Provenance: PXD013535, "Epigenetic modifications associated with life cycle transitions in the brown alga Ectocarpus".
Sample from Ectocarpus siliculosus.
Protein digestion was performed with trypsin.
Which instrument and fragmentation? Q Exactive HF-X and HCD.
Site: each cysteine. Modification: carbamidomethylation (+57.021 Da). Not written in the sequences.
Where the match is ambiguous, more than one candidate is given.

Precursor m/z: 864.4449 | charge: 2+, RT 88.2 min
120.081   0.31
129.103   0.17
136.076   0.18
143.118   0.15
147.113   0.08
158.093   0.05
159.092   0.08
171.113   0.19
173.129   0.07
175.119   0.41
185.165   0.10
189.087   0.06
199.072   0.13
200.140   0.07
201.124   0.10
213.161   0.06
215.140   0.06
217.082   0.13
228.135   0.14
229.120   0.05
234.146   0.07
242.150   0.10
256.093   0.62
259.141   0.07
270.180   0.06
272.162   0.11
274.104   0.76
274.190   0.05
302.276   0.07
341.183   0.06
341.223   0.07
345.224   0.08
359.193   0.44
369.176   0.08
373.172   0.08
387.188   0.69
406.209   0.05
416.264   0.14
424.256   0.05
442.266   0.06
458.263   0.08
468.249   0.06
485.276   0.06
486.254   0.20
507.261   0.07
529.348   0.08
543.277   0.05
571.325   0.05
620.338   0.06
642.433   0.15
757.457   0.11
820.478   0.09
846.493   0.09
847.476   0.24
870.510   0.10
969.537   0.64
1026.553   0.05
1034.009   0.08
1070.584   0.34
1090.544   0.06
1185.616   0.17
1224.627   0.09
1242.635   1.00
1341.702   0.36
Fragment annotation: 175.119 [y1 +R], 274.190 [y2 +V], 345.224 [y3 +A], 416.264 [y4 +A], 529.348 [y5 +L], 642.433 [y6 +I], 757.457 [y7 +D], 969.537 [y9 +PD], 485.276 [y9++], 1070.584 [y10 +T], 1185.616 [y11 +D], 1242.635 [y12 +G], 1341.702 [y13 +V], 217.082 [b2 +DT], 274.104 [b3 +G], 387.188 [b4 +L], 486.254 [b5 +V], 543.277 [b6 +G], 158.093 [y1-NH3], 1224.627 [y12-H2O], 199.072 [b2-H2O], 256.093 [b3-H2O], 369.176 [b4-H2O], 468.249 [b5-H2O], 189.087 [a2], 359.193 [a4], 458.263 [a5], 143.118 [internal GL-CO], 171.113 [internal GL], 185.165 [internal LV-CO], 201.124 [internal DI-CO], 213.161 [internal LV], 229.120 [internal DI], 242.150 [internal AAV], 270.180 [internal GLV], 272.162 [internal TGL], 373.172 [internal VGDT]
ID: DTGLVGDTPDDILAAVR
Confidence: almost certain
Molecular formula: C73H122N20O28
Calculated monoisotopic mass: 1726.8737 Da
Explained intensity: 76%
Protein match: Imidazoleglycerol-phosphate dehydratase (IGP-DH, D7FNK5)
Species: Ectocarpus siliculosus
Observed mass: 1726.875 Da
Residues whose order the peaks leave open: D1-T2, P9-D10